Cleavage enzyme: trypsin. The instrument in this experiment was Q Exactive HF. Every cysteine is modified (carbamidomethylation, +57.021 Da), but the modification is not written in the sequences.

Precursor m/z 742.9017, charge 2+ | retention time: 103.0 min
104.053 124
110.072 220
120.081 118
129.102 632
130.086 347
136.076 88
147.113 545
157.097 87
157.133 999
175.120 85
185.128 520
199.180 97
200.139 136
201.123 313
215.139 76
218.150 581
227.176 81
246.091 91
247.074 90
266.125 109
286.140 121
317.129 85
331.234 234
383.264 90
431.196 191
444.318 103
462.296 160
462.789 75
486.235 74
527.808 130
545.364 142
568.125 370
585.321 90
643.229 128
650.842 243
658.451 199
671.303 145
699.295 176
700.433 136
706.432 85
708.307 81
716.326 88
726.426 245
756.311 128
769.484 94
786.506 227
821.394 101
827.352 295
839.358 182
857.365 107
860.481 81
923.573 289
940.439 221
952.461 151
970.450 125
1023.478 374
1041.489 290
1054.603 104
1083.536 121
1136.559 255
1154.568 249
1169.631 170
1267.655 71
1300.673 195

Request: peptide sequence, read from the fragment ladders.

The neutral mass is 1483.789 Da for the 2+ precursor at m/z 742.9017.

In the y series, reading runs from the C-terminus and begins at water plus a proton (19.018):
y1 147.113: +128.095 = K
y2 218.150: +71.037 = A
y3 331.234: +113.084 = L/I
y4 444.318: +113.084 = L/I
y5 545.364: +101.046 = T
y6 658.451: +113.087 = L/I
y7 786.506: +128.055 = Q
y8 923.573: +137.067 = H
y9 1054.603: +131.030 = M
y10 1169.631: +115.028 = D
y11 1300.673: +131.042 = M
Subtract the last y ion from the whole peptide (MH+): 184.12 = a gap that fits A + L/I (order open)

We read the b series from the N-terminus, starting from a proton (1.007):
b2 185.128: +184.121 = a gap that fits A + L/I (order open)
b4 431.196: +246.068 = a gap that fits D + M (order open)
b6 699.295: +268.099 = a gap that fits H + M (order open)
b7 827.352: +128.057 = Q
b8 940.439: +113.087 = L/I
b9 1041.489: +101.050 = T
b10 1154.568: +113.079 = L/I
b11 1267.655: +113.087 = L/I
Last b -> MH+ - H2O (whole peptide): 199.13 = a gap that fits A + K (order open)

The steps fix <gap 184.121>MDMHQLTLLAK, where a mass stands for residues that they leave open. Mass does not tell L from I, so L stands for either.

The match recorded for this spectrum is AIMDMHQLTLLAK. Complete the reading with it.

AI accounts for the 184.121 gap (calc. 184.121).
Calculated mass 1483.789 Da; observed 1483.789 Da.

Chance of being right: 99%
Fragment assignments: 104.053 = immonium M; 110.072 = immonium H; 129.102 = y1-H2O; 130.086 = y1-NH3; 147.113 = y1; 157.133 = a2; 185.128 = b2; 199.180 = internal LL-CO; 200.139 = y2-H2O; 201.123 = y2-NH3; 215.139 = internal LT; 218.150 = y2; 227.176 = internal LL; 247.074 = internal MD; 266.125 = internal HQ; 331.234 = y3; 431.196 = b4; 444.318 = y4; 527.808 = y9²⁺; 545.364 = y5; 585.321 = y10²⁺; 650.842 = y11²⁺; 658.451 = y6; 671.303 = a6; 699.295 = b6; 769.484 = y7-NH3; 786.506 = y7; 827.352 = b7; 923.573 = y8; 940.439 = b8; 1023.478 = b9-H2O; 1041.489 = b9; 1054.603 = y9; 1136.559 = b10-H2O; 1154.568 = b10; 1169.631 = y10; 1267.655 = b11; 1300.673 = y11